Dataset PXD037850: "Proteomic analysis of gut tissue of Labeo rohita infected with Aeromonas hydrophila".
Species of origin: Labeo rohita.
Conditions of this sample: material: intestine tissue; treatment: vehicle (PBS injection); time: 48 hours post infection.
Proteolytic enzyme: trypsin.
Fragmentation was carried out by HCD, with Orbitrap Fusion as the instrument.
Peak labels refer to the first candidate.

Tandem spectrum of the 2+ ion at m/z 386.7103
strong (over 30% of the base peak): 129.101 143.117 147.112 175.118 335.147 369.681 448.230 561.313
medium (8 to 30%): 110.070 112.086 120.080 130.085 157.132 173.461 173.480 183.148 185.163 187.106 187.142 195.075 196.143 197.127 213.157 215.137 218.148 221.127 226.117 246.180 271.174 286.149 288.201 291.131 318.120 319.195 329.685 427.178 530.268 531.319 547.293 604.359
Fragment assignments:
  175.118 y1
  288.201 y2
  448.230 y3
  561.313 y4
  329.685 y5^2+
  271.174 y2-NH3
  112.086 immonium R-NH3
Assignment: GGPLC[Carbamidomethyl]LR [99%]
Matched intensity: 28%; Cleavages seen: 5 of 6; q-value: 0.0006; Taxon: Labeo rohita; Neutral mass: 771.406 Da; Order taken from the database: none